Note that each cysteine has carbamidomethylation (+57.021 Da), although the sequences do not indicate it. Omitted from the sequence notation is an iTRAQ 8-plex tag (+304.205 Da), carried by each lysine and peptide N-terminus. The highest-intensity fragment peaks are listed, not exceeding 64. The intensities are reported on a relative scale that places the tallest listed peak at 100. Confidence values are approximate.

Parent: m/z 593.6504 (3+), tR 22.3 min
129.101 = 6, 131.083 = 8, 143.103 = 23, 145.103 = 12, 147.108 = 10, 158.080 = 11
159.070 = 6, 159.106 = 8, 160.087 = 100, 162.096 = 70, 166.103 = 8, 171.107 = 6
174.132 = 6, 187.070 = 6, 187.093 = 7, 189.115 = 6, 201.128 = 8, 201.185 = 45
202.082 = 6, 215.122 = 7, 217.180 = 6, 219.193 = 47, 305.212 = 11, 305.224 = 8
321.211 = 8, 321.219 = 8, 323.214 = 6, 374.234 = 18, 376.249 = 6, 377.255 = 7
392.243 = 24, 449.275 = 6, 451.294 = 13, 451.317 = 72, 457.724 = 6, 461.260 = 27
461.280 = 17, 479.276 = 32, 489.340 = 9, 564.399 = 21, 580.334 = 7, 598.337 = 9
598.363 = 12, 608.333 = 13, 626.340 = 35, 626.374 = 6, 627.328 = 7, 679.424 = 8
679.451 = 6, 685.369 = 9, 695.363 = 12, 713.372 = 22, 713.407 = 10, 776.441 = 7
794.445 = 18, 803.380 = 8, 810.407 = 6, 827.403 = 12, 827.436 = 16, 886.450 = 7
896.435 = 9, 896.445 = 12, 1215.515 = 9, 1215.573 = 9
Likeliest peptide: SSFSNSADDIK
Confidence: 99%
Other possibilities: n/a
Modified residues: only the fixed ones | Explained intensity: 32% | Backbone bonds with an ion: 8 of 10 | Source protein: Chromobox protein homolog 5 (Cbx5, Q61686) | Species: Mus musculus | Measured neutral mass: 1777.929 Da | Residues whose order the peaks leave open: N5-A7
Ion assignments:
129.101 = 6 = ?, 131.083 = 8 = ?, 143.103 = 23 = ?, 145.103 = 12 = ?, 147.108 = 10 = ?, 158.080 = 11 = ?
159.070 = 6 = ?, 159.106 = 8 = ?, 160.087 = 100 = ?, 162.096 = 70 = ?, 166.103 = 8 = ?, 171.107 = 6 = ?
174.132 = 6 = ?, 187.070 = 6 = ?, 187.093 = 7 = ?, 189.115 = 6 = ?, 201.128 = 8 = ?, 201.185 = 45 = ?
202.082 = 6 = ?, 215.122 = 7 = ?, 217.180 = 6 = ?, 219.193 = 47 = ?, 305.212 = 11 = whole tag, 305.224 = 8 = ?
321.211 = 8 = ?, 321.219 = 8 = ?, 323.214 = 6 = ?, 374.234 = 18 = ?, 376.249 = 6 = ?, 377.255 = 7 = ?
392.243 = 24 = b_1+, 449.275 = 6 = ?, 451.294 = 13 = ?, 451.317 = 72 = y_1+, 457.724 = 6 = ?, 461.260 = 27 = b_2-H2O+
461.280 = 17 = ?, 479.276 = 32 = b_2+, 489.340 = 9 = ?, 564.399 = 21 = y_2+, 580.334 = 7 = ?, 598.337 = 9 = ?
598.363 = 12 = ?, 608.333 = 13 = b_3-H2O+, 626.340 = 35 = b_3+, 626.374 = 6 = ?, 627.328 = 7 = ?, 679.424 = 8 = y_3+
679.451 = 6 = ?, 685.369 = 9 = ?, 695.363 = 12 = b_4-H2O+, 713.372 = 22 = b_4+, 713.407 = 10 = ?, 776.441 = 7 = y_4-H2O+
794.445 = 18 = y_4+, 803.380 = 8 = ?, 810.407 = 6 = ?, 827.403 = 12 = ?, 827.436 = 16 = ?, 886.450 = 7 = ?
896.435 = 9 = ?, 896.445 = 12 = b_6-H2O+, 1215.515 = 9 = ?, 1215.573 = 9 = ?

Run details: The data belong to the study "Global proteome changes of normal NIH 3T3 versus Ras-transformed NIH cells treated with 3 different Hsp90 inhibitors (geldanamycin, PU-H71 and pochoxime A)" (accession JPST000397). The sample was taken from Mus musculus. Experimental condition: material: cultured fibroblast cells; time: 24 h treatment; medium: DMEM with 10% fetal bovine serum; mixed in run: normal NIH-3T3 and Ras-transformed NIH-3T3 cells treated with vehicle (DMSO), geldanamycin, PU-H71 or pochoxime A. For digestion, trypsin was used. MS used: TripleTOF 5600.